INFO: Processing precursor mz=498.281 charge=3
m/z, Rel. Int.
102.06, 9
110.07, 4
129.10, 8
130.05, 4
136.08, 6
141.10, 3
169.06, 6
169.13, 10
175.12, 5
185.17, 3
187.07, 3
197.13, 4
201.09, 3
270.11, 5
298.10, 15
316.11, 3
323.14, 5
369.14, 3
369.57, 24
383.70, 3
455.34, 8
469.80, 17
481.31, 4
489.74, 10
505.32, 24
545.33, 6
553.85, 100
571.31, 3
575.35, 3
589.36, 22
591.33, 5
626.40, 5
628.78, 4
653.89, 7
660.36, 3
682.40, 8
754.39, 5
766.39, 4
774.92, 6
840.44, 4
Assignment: EGEAPAGVRPVVVGR
Conf.: confident
Theoretical neutral mass: 1491.8158 Da | Backbone bonds with an ion: 8 of 14 | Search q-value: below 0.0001 | Protein match: Glycosyl transferase, group 1 family protein (DVU_2635, Q728G8) | Residues: 45-59 | Taxon: Nitratidesulfovibrio vulgaris | Measured neutral mass: 1491.821 Da
Peak identities: {"y11++": 553.85, "y10++": 505.32, "y12++": 589.36, "y9++": 469.80, "b3-H2O+": 298.10, "internal PV-CO": 169.13, "a1+": 102.06, "y14++": 682.40, "y13++": 653.89, "y11-NH3++": 545.33, "b2-H2O+": 169.06, "y6+": 626.40, "y1+": 175.12, "internal PV": 197.13, "internal EA": 201.09, "b4-H2O+": 369.14, "b2+": 187.07, "b3+": 316.11}

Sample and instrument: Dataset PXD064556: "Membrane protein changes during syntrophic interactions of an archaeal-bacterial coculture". The study's record names Nitratidesulfovibrio vulgaris str. Hildenborough and Methanococcus maripaludis S2. Conditions of this sample: material: whole cells; medium: CCMA medium, anaerobic, 37 °C; time: stationary phase. Digestion: trypsin. Precursors were fragmented using HCD; instrument: Orbitrap Exploris 480.